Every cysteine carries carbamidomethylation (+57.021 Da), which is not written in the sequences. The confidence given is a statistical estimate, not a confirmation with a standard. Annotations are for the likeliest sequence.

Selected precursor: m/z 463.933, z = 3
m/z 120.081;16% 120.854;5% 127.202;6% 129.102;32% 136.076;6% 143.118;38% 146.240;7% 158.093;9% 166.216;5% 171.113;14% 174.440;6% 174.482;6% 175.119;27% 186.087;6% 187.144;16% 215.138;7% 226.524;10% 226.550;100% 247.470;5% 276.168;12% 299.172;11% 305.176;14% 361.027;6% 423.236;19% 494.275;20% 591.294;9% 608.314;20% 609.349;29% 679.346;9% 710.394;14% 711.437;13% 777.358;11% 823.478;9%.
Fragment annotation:
- immonium F, 120.081
- y(1)-17, 158.093
- y(1), 175.119
- y(2), 276.168
- y(3), 423.236
- y(4), 494.275
- y(5)-17, 591.294
- y(5), 608.314
- y(6), 679.346
- b(7), 711.437
- y(7)-17, 777.358
Rank 1: LKVAALDANAFTR (confident, 98%)
Molecular formula: C62H104N18O18; Calculated monoisotopic mass: 1388.7776 Da; Share of listed intensity explained: 32%; Neutral mass: 1388.777 Da; Residues whose order the peaks leave open: L1-D7

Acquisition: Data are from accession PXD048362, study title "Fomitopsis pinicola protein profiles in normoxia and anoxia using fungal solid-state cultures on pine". Biological source: Fomitopsis pinicola. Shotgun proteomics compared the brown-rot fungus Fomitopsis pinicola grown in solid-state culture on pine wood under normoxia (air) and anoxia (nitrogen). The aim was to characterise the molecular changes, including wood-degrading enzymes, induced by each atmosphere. Cleavage enzyme: trypsin. The instrument in this experiment was Orbitrap Exploris 480.